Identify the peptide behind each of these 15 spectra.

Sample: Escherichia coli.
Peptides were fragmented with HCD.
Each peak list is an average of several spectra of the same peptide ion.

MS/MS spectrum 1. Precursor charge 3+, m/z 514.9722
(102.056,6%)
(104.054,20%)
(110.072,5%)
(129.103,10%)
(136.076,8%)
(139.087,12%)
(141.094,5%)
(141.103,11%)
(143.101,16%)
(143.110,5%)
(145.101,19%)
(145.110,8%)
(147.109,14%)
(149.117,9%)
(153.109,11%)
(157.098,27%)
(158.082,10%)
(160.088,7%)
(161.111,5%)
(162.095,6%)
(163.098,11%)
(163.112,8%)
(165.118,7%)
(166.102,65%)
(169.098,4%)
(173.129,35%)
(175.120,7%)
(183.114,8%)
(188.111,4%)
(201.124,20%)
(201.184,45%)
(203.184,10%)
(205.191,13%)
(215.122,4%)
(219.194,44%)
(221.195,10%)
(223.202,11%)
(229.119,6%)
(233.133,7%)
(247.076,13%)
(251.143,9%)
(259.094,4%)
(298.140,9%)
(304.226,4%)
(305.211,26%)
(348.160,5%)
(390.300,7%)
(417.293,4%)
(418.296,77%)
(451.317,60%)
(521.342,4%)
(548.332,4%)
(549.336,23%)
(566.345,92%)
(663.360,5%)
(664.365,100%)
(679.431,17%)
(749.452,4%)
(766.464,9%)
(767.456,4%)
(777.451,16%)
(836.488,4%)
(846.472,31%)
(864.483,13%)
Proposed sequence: [+304.2054]-LMDLSIN[+0.9840]K[+304.2054]
Confidence in the match: 0.99
Formula: C54[13C]14H119N15[15N]2O20S
Monoisotopic mass: 1541.8948 Da
Share of listed intensity explained: 55%
Bonds covered: 7 of 7
Ion assignments: 451.317 [y1], 566.345 [y2], 679.431 [y3], 766.464 [y4], 418.296 [b1], 549.336 [b2], 664.365 [b3], 777.451 [b4], 864.483 [b5], 548.332 [y2-H2O], 846.472 [b5-H2O], 390.300 [a1], 521.342 [a2], 749.452 [a4], 836.488 [a5], 173.129 [int. LS-CO], 183.114 [int. LS-H2O], 201.124 [int. LS], 229.119 [int. DL], 247.076 [int. MD], 104.054 [immonium M], 305.211 [whole tag], 767.456 [y4 isotope]

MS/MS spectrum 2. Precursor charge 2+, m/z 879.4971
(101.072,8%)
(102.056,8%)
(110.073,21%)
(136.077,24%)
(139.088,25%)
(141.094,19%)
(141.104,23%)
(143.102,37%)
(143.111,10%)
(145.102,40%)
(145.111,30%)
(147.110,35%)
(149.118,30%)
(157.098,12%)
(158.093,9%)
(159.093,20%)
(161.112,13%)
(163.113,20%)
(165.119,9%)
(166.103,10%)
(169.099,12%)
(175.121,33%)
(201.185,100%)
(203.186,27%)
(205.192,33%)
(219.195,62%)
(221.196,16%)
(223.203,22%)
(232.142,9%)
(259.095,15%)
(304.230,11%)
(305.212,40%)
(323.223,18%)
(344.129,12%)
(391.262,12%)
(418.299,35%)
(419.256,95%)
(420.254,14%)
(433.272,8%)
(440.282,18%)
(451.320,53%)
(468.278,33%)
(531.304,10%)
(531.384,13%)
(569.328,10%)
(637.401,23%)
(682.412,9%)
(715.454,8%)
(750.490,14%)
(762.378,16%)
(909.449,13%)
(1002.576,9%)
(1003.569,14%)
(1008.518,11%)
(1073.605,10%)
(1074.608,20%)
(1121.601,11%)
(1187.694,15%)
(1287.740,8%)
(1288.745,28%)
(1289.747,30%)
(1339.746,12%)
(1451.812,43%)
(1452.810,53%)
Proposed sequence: [+304.2054]-NPMDFVLWK[+304.2054]
Confidence in the match: 0.99
Formula: C69[13C]14H128N18[15N]2O19S
Monoisotopic mass: 1756.9796 Da
Share of listed intensity explained: 23%
Bonds covered: 6 of 8
From protein: Cysteine--tRNA ligase (cysS, P21888)
Location: 177-185
Ion assignments: 451.320 [y1], 637.401 [y2], 750.490 [y3], 1339.746 [y8], 419.256 [b1], 762.378 [b4], 909.449 [b5], 1008.518 [b6], 1121.601 [b7], 391.262 [a1], 159.093 [immonium W], 305.212 [whole tag], 420.254 [b1 isotope]

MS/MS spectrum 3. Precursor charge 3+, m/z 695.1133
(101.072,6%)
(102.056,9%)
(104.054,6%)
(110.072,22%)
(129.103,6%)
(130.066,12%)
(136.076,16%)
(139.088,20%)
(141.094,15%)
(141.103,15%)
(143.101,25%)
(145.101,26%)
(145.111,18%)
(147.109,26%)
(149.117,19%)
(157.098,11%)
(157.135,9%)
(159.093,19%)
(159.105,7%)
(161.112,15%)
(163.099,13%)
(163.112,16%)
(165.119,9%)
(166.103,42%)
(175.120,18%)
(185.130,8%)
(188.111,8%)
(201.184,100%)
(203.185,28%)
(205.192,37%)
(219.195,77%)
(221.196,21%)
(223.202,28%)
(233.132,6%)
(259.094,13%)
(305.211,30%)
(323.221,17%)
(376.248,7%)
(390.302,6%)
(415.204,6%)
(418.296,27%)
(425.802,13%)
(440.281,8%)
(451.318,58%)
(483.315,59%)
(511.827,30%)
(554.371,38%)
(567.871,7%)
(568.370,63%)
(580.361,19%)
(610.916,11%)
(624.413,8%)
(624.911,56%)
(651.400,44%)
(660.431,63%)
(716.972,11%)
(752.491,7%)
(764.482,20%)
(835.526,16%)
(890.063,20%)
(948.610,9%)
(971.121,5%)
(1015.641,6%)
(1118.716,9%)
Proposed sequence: [+304.2054]-LK[+304.2054]DGLLAIAEK[+304.2054]
Confidence in the match: 0.99
Formula: C74[13C]21H167N22[15N]3O25
Monoisotopic mass: 2082.3181 Da
Share of listed intensity explained: 39%
Bonds covered: 10 of 10
From protein: 4-aminobutyrate aminotransferase GabT (gabT, P22256)
Location: 331-341
Ion assignments: 451.318 [y1], 580.361 [y2], 651.400 [y3], 764.482 [y4], 835.526 [y5], 948.610 [y6], 1118.716 [y8], 418.296 [b1], 425.802 [b2^2+], 483.315 [b3^2+], 511.827 [b4^2+], 568.370 [b5^2+], 624.911 [b6^2+], 660.431 [b7^2+], 716.972 [b8^2+], 752.491 [b9^2+], 390.302 [a1], 102.056 [immonium E], 305.211 [whole tag]

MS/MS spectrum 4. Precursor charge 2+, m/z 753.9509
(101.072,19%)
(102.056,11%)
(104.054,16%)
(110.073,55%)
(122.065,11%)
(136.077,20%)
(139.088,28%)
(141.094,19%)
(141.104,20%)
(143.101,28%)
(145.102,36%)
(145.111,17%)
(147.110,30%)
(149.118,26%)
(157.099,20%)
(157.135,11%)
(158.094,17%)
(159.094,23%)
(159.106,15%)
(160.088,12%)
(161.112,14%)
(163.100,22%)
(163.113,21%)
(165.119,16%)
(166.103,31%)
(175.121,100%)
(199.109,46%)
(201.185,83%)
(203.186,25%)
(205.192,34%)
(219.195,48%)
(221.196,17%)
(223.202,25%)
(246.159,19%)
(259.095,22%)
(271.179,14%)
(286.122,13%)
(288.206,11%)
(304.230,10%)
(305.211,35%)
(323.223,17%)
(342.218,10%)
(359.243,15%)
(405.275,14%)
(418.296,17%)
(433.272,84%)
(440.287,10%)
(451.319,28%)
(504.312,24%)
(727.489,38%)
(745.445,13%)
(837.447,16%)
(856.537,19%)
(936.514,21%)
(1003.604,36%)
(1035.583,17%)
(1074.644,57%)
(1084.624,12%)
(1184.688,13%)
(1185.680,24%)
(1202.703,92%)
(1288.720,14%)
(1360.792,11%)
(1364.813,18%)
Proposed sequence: [+304.2054]-QAFEGVVIAIR
Confidence in the match: 0.99
Formula: C62[13C]7H115N18[15N]O18
Monoisotopic mass: 1505.8873 Da
Share of listed intensity explained: 34%
Bonds covered: 10 of 10
From protein: Large ribosomal subunit protein bL19 (rplS, P0A7K6)
Location: 41-51
Ion assignments: 175.121 [y1], 288.206 [y2], 359.243 [y3], 727.489 [y7], 856.537 [y8], 1003.604 [y9], 1074.644 [y10], 433.272 [b1], 504.312 [b2], 837.447 [b5], 936.514 [b6], 1035.583 [b7], 158.094 [y1-NH3], 271.179 [y2-NH3], 342.218 [y3-NH3], 405.275 [a1], 745.445 [parent-NH3^2+], 101.072 [immonium Q], 102.056 [immonium E], 305.211 [whole tag]

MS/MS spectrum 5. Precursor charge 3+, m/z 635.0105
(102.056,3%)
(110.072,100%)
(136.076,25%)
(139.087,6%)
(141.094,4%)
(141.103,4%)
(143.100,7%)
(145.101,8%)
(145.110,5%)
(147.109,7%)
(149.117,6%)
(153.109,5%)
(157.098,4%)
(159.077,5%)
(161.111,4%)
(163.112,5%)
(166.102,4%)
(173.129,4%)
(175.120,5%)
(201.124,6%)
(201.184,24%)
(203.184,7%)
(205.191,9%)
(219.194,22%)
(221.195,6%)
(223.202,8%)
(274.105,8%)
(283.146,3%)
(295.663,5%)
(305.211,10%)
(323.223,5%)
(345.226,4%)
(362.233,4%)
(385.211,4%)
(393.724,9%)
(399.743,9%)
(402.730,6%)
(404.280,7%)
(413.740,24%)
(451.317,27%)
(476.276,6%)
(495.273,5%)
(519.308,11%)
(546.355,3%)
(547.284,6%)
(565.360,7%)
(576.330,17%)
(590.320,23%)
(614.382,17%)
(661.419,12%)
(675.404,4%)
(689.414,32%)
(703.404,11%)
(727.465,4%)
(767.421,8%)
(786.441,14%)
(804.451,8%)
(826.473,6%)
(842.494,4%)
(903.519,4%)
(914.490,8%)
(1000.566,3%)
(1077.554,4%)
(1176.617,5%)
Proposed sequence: [+304.2054]-VDGLHYFSDNK[+304.2054]
Confidence in the match: 0.99
Formula: C72[13C]14H131N21[15N]2O25
Monoisotopic mass: 1902.0097 Da
Share of listed intensity explained: 47%
Bonds covered: 9 of 10
From protein: Outer membrane porin C (ompC, P06996)
Location: 38-48
Ion assignments: 451.317 [y1], 565.360 [y2], 767.421 [y4], 914.490 [y5], 1077.554 [y6], 404.280 [b1], 519.308 [b2], 576.330 [b3], 689.414 [b4], 826.473 [b5], 413.740 [b5^2+], 495.273 [b6^2+], 661.419 [a4], 110.072 [immonium H], 136.076 [immonium Y], 305.211 [whole tag]

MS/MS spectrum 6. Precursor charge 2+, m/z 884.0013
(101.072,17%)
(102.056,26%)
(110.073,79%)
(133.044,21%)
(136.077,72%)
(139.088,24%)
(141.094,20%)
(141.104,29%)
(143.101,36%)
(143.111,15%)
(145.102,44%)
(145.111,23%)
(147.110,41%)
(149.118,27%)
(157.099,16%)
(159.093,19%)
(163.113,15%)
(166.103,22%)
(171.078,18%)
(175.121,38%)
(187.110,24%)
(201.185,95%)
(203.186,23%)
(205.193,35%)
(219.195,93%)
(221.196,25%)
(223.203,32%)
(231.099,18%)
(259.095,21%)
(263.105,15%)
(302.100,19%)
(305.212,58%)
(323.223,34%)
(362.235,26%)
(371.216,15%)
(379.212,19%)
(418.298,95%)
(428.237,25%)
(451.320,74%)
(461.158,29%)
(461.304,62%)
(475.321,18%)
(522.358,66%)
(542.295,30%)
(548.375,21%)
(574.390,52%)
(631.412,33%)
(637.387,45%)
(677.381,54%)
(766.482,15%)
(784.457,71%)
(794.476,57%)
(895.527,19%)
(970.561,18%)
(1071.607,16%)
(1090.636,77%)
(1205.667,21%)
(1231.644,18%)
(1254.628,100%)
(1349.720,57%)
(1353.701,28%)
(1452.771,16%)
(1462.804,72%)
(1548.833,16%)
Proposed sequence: [+304.2054]-LGSN[+0.9840]SLAELVVFGR
Confidence in the match: 0.90
Formula: C72[13C]7H131N20[15N]O24
Monoisotopic mass: 1765.9881 Da
Share of listed intensity explained: 20%
Bonds covered: 6 of 13
From protein: Fumarate reductase flavoprotein subunit (frdA, P00363)
Location: 392-405
Ion assignments: 175.121 [y1], 379.212 [y3], 1090.636 [y10], 1205.667 [y11], 1349.720 [y13], 418.298 [b1], 475.321 [b2], 677.381 [b4], 102.056 [immonium E], 305.212 [whole tag]

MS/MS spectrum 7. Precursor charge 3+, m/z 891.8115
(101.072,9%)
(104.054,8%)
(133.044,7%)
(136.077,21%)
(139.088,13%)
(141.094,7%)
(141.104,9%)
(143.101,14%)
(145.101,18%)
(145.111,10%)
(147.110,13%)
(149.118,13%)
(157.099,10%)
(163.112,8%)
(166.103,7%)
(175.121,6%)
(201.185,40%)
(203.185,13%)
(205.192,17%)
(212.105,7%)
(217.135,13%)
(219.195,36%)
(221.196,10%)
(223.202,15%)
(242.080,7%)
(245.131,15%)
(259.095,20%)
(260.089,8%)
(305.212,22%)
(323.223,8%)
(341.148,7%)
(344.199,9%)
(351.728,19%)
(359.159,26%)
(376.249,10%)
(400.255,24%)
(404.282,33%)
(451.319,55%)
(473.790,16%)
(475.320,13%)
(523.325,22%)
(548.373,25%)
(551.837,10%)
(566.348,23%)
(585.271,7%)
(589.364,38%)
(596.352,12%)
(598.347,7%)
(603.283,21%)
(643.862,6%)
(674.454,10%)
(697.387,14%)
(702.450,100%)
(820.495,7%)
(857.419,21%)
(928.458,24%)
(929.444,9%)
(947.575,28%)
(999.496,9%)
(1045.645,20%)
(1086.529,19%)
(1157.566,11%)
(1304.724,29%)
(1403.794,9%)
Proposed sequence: [+304.2054]-VANLPFVGSDVLASAAC[+57.0215]MDK[+304.2054]
Confidence in the match: 0.99
Formula: C103[13C]14H193N29[15N]2O35S2
Monoisotopic mass: 2672.4127 Da
Share of listed intensity explained: 49%
Bonds covered: 15 of 19
From protein: D-alanine--D-alanine ligase A (ddlA, P0A6J8)
Location: 122-141
Ion assignments: 451.319 [y1], 566.348 [y2], 697.387 [y3], 857.419 [y4], 928.458 [y5], 999.496 [y6], 1086.529 [y7], 1157.566 [y8], 404.282 [b1], 475.320 [b2], 589.364 [b3], 702.450 [b4], 1045.645 [b7], 1304.724 [b10], 1403.794 [b11], 674.454 [a4], 242.080 [int. GSD-H2O], 260.089 [int. GSD], 344.199 [int. PFV], 359.159 [int. VGSD], 603.283 [int. PFVGSD], 104.054 [immonium M], 133.044 [immonium C(cam)], 305.212 [whole tag]

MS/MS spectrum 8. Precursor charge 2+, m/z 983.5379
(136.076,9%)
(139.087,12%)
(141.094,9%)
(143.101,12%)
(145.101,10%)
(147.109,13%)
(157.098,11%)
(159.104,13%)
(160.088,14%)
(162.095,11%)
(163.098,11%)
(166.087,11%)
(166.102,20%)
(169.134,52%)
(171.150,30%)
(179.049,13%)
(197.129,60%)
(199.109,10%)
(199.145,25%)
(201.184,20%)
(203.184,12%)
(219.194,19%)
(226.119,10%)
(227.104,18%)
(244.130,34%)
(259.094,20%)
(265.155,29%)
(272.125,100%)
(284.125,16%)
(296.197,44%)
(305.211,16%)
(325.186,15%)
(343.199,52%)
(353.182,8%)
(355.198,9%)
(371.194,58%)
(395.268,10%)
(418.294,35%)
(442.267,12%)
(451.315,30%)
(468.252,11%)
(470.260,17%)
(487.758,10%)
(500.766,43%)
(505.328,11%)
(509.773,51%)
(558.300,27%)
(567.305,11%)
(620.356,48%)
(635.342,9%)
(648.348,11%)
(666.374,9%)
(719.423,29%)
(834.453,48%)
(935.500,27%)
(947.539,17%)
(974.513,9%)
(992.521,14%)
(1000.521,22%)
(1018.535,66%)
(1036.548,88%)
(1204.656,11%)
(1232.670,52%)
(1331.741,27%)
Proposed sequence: [+304.2054]-LSDVDTTPVVVN[+0.9840]GVVF
Confidence in the match: 0.99
Formula: C82[13C]7H144N19[15N]O29
Monoisotopic mass: 1965.0613 Da
Share of listed intensity explained: 45%
Bonds covered: 11 of 15
From protein: Outer membrane protein assembly factor BamB (bamB, P77774)
Location: 244-259
Ion assignments: 166.087 [y1], 265.155 [y2], 635.342 [y6], 418.294 [b1], 505.328 [b2], 620.356 [b3], 719.423 [b4], 834.453 [b5], 935.500 [b6], 1036.548 [b7], 1232.670 [b9], 1331.741 [b10], 1018.535 [b7-H2O], 272.125 [int. VN[+0.9840]G], 296.197 [int. PVV], 371.194 [int. VVN[+0.9840]G], 395.268 [int. PVVV], 305.211 [whole tag]

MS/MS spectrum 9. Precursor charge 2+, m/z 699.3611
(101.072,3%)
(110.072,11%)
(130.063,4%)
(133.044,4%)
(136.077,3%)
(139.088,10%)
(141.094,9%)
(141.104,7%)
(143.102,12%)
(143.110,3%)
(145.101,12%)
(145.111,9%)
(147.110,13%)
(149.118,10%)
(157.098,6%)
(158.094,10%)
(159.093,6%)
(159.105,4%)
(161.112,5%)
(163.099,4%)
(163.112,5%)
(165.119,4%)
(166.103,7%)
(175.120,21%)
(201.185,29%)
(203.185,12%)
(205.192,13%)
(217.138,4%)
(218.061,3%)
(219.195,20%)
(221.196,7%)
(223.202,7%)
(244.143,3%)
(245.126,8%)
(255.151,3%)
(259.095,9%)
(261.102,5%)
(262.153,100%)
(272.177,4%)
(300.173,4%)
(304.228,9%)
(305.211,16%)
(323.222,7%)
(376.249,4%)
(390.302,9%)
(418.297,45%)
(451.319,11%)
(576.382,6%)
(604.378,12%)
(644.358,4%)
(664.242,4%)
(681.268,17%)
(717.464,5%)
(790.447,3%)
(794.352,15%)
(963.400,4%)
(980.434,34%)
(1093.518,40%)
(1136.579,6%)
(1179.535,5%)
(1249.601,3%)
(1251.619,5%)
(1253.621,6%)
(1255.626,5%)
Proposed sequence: [+304.2054]-LWIGC[+57.0215]SDSR
Confidence in the match: 0.99
Formula: C53[13C]7H96N17[15N]O18S
Monoisotopic mass: 1396.7076 Da
Share of listed intensity explained: 49%
Bonds covered: 5 of 8
From protein: Carbonic anhydrase 2 (can, P61517)
Location: 38-46
Ion assignments: 175.120 [y1], 262.153 [y2], 681.268 [y6], 794.352 [y7], 980.434 [y8], 418.297 [b1], 604.378 [b2], 717.464 [b3], 1136.579 [b7], 158.094 [y1-NH3], 244.143 [y2-H2O], 245.126 [y2-NH3], 664.242 [y6-NH3], 963.400 [y8-NH3], 390.302 [a1], 576.382 [a2], 218.061 [int. GC[+57.0215]], 272.177 [int. WI-CO], 300.173 [int. WI], 133.044 [immonium C(cam)], 159.093 [immonium W], 305.211 [whole tag]

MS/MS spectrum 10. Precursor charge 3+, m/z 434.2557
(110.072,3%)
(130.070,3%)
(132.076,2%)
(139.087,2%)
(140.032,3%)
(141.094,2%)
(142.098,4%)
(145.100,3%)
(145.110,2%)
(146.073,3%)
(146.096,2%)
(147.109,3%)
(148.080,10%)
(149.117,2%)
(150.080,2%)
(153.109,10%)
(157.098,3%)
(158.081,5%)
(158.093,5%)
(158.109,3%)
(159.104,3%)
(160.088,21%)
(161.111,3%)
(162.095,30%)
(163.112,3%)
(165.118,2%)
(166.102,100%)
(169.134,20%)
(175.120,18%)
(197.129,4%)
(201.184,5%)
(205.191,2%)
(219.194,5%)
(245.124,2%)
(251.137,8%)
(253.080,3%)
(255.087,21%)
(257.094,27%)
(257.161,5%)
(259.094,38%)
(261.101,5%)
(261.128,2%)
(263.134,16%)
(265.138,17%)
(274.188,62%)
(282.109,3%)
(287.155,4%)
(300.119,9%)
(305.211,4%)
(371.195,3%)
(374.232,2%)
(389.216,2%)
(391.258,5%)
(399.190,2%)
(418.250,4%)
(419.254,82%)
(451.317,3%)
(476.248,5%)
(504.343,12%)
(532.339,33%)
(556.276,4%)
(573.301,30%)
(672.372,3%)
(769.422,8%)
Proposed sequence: [+304.2054]-NIPVPSDVR
Confidence in the match: 0.99
Formula: C50[13C]7H97N16[15N]O17
Monoisotopic mass: 1299.7454 Da
Share of listed intensity explained: 42%
Bonds covered: 8 of 8
From protein: Phosphoglycerate kinase (pgk, P0A799)
Location: 250-258
Ion assignments: 175.120 [y1], 274.188 [y2], 389.216 [y3], 476.248 [y4], 573.301 [y5], 287.155 [y5^2+], 672.372 [y6], 769.422 [y7], 419.254 [b1], 532.339 [b2], 158.093 [y1-NH3], 257.161 [y2-NH3], 556.276 [y5-NH3], 391.258 [a1], 504.343 [a2], 282.109 [int. PSD-H2O], 300.119 [int. PSD], 399.190 [int. VPSD], 305.211 [whole tag]

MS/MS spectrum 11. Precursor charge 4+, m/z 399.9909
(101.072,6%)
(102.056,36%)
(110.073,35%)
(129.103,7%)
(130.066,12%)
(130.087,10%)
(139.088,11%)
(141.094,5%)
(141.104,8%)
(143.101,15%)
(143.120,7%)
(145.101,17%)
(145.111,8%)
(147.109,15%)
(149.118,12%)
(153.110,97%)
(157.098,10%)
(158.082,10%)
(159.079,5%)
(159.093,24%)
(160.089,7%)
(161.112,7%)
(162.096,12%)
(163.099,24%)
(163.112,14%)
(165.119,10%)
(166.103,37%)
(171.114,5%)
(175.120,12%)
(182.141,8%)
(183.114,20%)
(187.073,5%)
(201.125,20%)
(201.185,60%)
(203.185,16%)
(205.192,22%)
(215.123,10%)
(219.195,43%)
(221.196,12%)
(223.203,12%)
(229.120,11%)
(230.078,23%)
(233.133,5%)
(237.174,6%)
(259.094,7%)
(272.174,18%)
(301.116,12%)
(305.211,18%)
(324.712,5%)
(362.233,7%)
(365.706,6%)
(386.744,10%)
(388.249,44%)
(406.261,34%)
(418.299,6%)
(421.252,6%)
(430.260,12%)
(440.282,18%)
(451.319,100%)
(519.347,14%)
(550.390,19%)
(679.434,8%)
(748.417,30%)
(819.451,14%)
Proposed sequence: [+304.2054]-TLNDAVEVK[+304.2054]
Confidence in the match: 0.99
Formula: C56[13C]14H121N17[15N]2O22
Monoisotopic mass: 1595.9344 Da
Share of listed intensity explained: 24%
Bonds covered: 7 of 8
From protein: Large ribosomal subunit protein uL6 (rplF, P0AG55)
Location: 36-44
Ion assignments: 451.319 [y1], 550.390 [y2], 679.434 [y3], 406.261 [b1], 519.347 [b2], 748.417 [b4], 819.451 [b5], 102.056 [immonium E], 305.211 [whole tag]

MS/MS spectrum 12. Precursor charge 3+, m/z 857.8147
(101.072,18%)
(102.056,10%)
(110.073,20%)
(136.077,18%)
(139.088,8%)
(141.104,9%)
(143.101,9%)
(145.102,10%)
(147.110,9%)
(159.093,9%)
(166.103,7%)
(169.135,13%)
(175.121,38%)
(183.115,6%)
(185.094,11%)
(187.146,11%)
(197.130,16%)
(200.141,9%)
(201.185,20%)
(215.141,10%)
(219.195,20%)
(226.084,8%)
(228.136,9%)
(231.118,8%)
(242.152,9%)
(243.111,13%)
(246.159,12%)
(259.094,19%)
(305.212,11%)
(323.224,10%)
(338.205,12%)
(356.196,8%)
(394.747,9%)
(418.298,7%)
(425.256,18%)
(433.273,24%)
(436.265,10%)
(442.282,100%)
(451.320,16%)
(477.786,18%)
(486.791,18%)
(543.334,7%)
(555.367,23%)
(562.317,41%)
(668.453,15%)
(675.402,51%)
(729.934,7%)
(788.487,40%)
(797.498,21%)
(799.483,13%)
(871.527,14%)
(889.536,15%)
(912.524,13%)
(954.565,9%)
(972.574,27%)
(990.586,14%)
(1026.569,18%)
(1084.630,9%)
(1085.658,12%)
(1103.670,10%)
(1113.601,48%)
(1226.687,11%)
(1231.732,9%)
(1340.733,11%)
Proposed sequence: [+304.2054]-QELLTTLQNLSNDELLPVAR
Confidence in the match: 0.99
Formula: C105[13C]7H191N30[15N]O37
Monoisotopic mass: 2570.4222 Da
Share of listed intensity explained: 68%
Bonds covered: 18 of 19
From protein: Phosphoenolpyruvate carboxylase (ppc, P00864)
Location: 54-73
Ion assignments: 175.121 [y1], 246.159 [y2], 442.282 [y4], 555.367 [y5], 668.453 [y6], 797.498 [y7], 912.524 [y8], 1026.569 [y9], 1113.601 [y10], 1226.687 [y11], 1340.733 [y12], 433.273 [b1], 562.317 [b2], 675.402 [b3], 788.487 [b4], 889.536 [b5], 990.586 [b6], 1103.670 [b7], 1231.732 [b8], 425.256 [y4-NH3], 871.527 [b5-H2O], 972.574 [b6-H2O], 1085.658 [b7-H2O], 169.135 [int. PV-CO], 187.146 [int. LT-CO], 197.130 [int. PV], 200.141 [int. NL-CO], 215.141 [int. LT], 228.136 [int. NL], 242.152 [int. LQ], 243.111 [int. QN], 356.196 [int. LQN], 101.072 [immonium Q], 102.056 [immonium E], 305.212 [whole tag]

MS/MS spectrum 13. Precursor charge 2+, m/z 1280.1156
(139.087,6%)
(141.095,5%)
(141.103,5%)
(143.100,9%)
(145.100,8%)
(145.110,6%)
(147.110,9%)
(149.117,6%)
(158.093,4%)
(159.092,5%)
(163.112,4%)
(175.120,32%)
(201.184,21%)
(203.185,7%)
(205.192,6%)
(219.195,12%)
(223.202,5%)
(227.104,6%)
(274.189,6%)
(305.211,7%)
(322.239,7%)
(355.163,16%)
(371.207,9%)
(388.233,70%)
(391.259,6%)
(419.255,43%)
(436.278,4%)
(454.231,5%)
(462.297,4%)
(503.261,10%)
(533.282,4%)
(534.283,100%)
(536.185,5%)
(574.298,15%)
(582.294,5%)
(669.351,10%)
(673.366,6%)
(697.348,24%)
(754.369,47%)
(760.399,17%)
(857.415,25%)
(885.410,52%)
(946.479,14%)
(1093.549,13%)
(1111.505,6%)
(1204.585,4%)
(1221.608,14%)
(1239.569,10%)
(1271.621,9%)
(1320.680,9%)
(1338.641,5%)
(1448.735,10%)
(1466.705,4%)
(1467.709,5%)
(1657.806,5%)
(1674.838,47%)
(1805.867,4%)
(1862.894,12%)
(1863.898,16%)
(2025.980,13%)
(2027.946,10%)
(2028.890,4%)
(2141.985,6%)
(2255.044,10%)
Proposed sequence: [+304.2054]-NDYGMPEQVQFWSVADNVR
Confidence in the match: 0.99
Formula: C106[13C]7H167N30[15N]O35S
Monoisotopic mass: 2558.2167 Da
Share of listed intensity explained: 82%
Bonds covered: 17 of 18
From protein: USG-1 protein (usg, P08390)
Location: 299-317
Ion assignments: 175.120 [y1], 274.189 [y2], 388.233 [y3], 503.261 [y4], 574.298 [y5], 673.366 [y6], 760.399 [y7], 946.479 [y8], 1093.549 [y9], 1221.608 [y10], 1320.680 [y11], 1448.735 [y12], 1674.838 [y14], 1805.867 [y15], 1862.894 [y16], 2025.980 [y17], 419.255 [b1], 534.283 [b2], 697.348 [b3], 754.369 [b4], 885.410 [b5], 1111.505 [b7], 1239.569 [b8], 1338.641 [b9], 1466.705 [b10], 158.093 [y1-NH3], 371.207 [y3-NH3], 1204.585 [y10-NH3], 1657.806 [y14-NH3], 391.259 [a1], 669.351 [a3], 857.415 [a5], 1271.621 [parent-NH3^2+], 227.104 [int. PE], 355.163 [int. PEQ], 454.231 [int. PEQV], 582.294 [int. PEQVQ], 159.092 [immonium W], 305.211 [whole tag], 1467.709 [b10 isotope], 1863.898 [y16 isotope]

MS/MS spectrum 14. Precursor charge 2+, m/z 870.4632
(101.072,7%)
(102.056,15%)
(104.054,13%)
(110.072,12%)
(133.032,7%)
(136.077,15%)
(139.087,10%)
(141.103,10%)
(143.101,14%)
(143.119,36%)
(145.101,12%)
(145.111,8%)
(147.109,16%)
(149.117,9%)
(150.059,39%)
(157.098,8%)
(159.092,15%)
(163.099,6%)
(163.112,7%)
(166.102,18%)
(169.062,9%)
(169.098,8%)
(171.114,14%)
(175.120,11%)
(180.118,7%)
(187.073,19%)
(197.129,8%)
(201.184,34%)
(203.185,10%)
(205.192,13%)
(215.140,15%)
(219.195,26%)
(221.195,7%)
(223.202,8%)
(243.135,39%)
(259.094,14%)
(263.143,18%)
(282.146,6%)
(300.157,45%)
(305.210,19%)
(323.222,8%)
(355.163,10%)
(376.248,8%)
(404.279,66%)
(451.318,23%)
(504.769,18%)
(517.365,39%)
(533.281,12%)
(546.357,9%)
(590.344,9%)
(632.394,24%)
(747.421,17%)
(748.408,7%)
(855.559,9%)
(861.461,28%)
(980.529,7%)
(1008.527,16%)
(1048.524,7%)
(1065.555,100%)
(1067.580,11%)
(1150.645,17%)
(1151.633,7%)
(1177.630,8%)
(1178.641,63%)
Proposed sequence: [+304.2054]-VIN[+0.9840]DNFGIIEGLM
Confidence in the match: 0.99
Formula: C71[13C]7H126N17[15N]O24S
Monoisotopic mass: 1738.9118 Da
Share of listed intensity explained: 48%
Bonds covered: 10 of 12
From protein: Glyceraldehyde-3-phosphate dehydrogenase A (gapA, P0A9B2)
Location: 161-173
Ion assignments: 150.059 [y1], 263.143 [y2], 404.279 [b1], 517.365 [b2], 632.394 [b3], 747.421 [b4], 861.461 [b5], 1008.527 [b6], 1065.555 [b7], 1178.641 [b8], 1048.524 [b7-NH3], 980.529 [a6], 1150.645 [a8], 282.146 [int. IEG-H2O], 300.157 [int. IEG], 102.056 [immonium E], 104.054 [immonium M], 305.210 [whole tag], 1151.633 [a8 isotope]

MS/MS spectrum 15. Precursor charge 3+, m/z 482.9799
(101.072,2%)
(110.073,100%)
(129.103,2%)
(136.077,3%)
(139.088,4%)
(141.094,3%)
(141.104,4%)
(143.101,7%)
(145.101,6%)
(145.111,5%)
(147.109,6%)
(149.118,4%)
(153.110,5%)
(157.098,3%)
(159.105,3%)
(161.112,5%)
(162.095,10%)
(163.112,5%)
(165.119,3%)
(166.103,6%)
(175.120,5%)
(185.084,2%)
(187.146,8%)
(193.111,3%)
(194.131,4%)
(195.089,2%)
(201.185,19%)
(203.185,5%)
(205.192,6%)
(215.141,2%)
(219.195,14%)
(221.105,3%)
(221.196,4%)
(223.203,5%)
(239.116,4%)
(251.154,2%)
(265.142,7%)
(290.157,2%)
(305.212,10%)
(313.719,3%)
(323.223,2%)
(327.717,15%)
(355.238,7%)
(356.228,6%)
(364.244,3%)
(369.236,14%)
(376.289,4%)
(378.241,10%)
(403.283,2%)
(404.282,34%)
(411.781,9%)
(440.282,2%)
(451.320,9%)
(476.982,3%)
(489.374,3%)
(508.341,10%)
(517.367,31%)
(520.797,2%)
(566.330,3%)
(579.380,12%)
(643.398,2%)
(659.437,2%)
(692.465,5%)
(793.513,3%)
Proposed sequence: [+304.2054]-VLHTLAGK[+304.2054]
Confidence in the match: 0.99
Formula: C52[13C]14H115N17[15N]2O16
Monoisotopic mass: 1445.9180 Da
Share of listed intensity explained: 58%
Bonds covered: 7 of 7
From protein: Bifunctional protein GlmU (glmU, P0ACC7)
Location: 26-33
Ion assignments: 451.320 [y1], 508.341 [y2], 579.380 [y3], 692.465 [y4], 793.513 [y5], 404.282 [b1], 517.367 [b2], 327.717 [b3^2+], 378.241 [b4^2+], 369.236 [b4-H2O^2+], 376.289 [a1], 489.374 [a2], 476.982 [parent-H2O^3+], 187.146 [int. TL-CO], 215.141 [int. TL], 221.105 [int. HT-H2O], 239.116 [int. HT], 251.154 [int. LH], 110.073 [immonium H], 305.212 [whole tag]